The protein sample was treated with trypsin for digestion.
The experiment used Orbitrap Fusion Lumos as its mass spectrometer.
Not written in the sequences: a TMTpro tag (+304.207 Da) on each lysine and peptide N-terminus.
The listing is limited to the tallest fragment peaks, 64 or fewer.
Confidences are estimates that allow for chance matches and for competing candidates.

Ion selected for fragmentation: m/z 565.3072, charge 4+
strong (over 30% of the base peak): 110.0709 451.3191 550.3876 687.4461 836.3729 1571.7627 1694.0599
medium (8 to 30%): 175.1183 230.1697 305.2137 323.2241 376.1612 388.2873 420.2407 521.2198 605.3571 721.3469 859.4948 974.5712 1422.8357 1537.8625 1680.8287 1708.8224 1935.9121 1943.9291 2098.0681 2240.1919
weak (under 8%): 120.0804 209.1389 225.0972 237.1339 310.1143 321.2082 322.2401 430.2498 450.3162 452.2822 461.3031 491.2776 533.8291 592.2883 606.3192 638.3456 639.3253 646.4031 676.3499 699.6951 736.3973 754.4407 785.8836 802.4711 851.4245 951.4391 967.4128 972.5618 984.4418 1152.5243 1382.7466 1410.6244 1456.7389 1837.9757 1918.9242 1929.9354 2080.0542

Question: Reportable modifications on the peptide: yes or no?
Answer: The answer is no.

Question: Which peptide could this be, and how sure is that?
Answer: {"DWDDMKGDHVK": 0.99}

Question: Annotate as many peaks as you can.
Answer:
110.0709  imm(H)
209.1389  internal HV-28
237.1339  internal HV
305.2137  tag ion
310.1143  internal GDH
420.2407  b1
430.2498  y5^2
451.3191  y1
550.3876  y2
605.3571  internal KGD
606.3192  b2
646.4031  y6^2
687.4461  y3
721.3469  b3
736.3973  internal DMKG
802.4711  y4
836.3729  b4
859.4948  y5
967.4128  b5
1422.8357  y7
1456.7389  b7
1537.8625  y8
1571.7627  b8
1680.8287  a9
1708.8224  b9

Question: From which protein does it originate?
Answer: Tyrosine-protein kinase Fyn (Fyn, P39688), residues 191 to 201.